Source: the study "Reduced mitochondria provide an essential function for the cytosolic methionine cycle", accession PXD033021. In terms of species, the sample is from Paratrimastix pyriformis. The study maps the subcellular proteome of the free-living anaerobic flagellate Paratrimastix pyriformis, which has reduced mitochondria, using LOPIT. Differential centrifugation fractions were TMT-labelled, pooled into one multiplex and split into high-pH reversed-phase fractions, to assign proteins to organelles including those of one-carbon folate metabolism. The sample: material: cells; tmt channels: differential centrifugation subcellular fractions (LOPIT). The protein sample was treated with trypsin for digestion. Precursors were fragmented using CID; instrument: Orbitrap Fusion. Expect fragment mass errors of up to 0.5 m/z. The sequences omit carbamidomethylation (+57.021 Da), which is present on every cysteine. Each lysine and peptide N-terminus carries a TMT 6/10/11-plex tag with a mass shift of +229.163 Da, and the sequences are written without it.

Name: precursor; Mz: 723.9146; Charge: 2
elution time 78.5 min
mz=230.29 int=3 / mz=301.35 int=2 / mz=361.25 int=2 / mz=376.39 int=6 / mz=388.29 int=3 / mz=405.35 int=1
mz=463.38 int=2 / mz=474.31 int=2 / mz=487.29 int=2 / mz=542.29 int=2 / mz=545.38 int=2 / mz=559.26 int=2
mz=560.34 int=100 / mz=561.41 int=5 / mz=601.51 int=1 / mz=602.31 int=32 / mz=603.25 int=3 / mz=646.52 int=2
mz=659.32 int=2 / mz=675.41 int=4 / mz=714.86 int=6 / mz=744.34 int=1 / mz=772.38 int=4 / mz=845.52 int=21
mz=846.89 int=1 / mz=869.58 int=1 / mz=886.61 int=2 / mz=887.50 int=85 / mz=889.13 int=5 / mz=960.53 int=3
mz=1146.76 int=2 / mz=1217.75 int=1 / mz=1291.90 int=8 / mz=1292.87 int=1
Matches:
1) ASVDGLDPSK: 99%
Modified residues: only the fixed ones
Calculated mass: 1445.8132 Da
Explained intensity: 89%
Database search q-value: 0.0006
Species: Paratrimastix pyriformis
Neutral mass: 1445.815 Da
Specificity: one end was not made by the enzyme
Order not shown by the fragments: none
Fragment matches: 560.34 [y3]; 887.50 [b7]; 602.31 [b4]; 845.52 [y6]; 714.86 [precursor-H2O++]; 376.39 [y1]; 561.41 [y3 M+1]; 772.38 [b6]; 675.41 [y4]; 960.53 [y7]; 603.25 [b4 M+1]; 388.29 [b2]; 301.35 [b1]; 1146.76 [y9]; 542.29 [y3-H2O]; 487.29 [b3]; 659.32 [b5]; 463.38 [y2]; 869.58 [b7-H2O]